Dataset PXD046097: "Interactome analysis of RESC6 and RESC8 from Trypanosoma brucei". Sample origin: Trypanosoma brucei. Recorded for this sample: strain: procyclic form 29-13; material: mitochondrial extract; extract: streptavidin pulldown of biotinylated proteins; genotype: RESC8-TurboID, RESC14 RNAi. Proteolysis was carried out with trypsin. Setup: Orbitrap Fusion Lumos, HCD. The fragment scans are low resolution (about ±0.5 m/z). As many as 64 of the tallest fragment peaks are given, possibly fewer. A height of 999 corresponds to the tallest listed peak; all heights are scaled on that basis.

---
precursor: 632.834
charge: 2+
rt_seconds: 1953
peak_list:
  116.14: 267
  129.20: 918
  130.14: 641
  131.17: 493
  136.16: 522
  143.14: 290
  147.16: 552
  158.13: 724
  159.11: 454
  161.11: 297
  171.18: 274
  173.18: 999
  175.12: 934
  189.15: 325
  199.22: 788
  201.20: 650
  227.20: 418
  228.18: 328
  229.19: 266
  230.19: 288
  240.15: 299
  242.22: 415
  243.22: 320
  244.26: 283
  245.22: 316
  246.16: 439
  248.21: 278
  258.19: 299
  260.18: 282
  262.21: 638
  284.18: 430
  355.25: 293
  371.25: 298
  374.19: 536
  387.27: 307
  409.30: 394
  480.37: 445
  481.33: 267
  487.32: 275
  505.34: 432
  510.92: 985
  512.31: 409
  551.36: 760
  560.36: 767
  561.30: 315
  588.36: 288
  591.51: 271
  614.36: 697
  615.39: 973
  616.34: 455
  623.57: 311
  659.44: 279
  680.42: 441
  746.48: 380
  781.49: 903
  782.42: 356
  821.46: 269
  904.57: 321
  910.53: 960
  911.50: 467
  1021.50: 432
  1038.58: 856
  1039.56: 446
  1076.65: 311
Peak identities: 175.12 [y1], 246.16 [y2], 409.30 [y3], 480.37 [y4], 551.36 [y5], 680.42 [y6], 781.49 [y7], 910.53 [y8], 1038.58 [y9], 227.20 [b2], 355.25 [b3], 199.22 [a2], 136.16 [imm(Y)], 782.42 [y7 iso1], 911.50 [y8 iso1], 1039.56 [y9 iso1]
Interpretation: ILQETEAAYAR
Estimated probability: 99%
Modifications: none; Matched intensity: 31%; Bond coverage: 9 of 10; Protein's organism: Trypanosoma brucei; Order taken from the database: none